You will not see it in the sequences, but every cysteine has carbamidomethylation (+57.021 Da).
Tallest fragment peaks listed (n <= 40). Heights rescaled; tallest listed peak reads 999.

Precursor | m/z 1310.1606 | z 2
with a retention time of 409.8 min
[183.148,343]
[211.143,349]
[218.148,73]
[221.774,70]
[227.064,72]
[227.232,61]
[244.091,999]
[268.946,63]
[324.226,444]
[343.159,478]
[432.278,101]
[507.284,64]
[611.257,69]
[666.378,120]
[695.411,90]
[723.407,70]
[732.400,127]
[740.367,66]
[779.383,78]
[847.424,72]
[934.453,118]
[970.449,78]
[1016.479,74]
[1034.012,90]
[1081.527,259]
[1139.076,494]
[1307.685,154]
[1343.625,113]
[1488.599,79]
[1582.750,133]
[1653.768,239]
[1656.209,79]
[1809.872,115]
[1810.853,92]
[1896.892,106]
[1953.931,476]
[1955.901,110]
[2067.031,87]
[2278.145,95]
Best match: DQVPLLGSGVACDLLFSDYHTIAK
Probability: 99%
Other candidates: none found
Mods: only the fixed ones | Molecular formula: C117H183N29O37S | Calculated monoisotopic mass: 2618.3050 Da | Bond coverage: 15 of 23 | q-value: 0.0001 | Protein match: 2-hydroxyacyl-CoA lyase 2 (TRIADDRAFT_51690, B3RKI2) | Protein positions: 580-603 | Order not fixed by the main ion series: D1-Q2, P4-L5, G9-V10, C12-D13, Y19-H20, T21-I22, A23-K24
Peak identities:
* 183.148 = int. PL-CO
* 211.143 = int. PL
* 218.148 = y2
* 227.064 = b2-NH3
* 244.091 = b2
* 324.226 = int. PLL
* 343.159 = b3
* 432.278 = y4
* 666.378 = b6
* 723.407 = b7
* 732.400 = y6
* 847.424 = y7
* 934.453 = y8
* 1034.012 = y19²⁺
* 1081.527 = y9
* 1139.076 = y21²⁺
* 1307.685 = y11
* 1582.750 = y13
* 1653.768 = y14
* 1809.872 = y16
* 1896.892 = y17
* 1953.931 = y18
* 2067.031 = y19

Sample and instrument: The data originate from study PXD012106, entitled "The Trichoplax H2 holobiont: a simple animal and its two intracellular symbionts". Source species: Trichoplax sp. H2. The sample: material: whole animals. The proteins were cleaved with trypsin. Data were collected with HCD fragmentation on Q Exactive.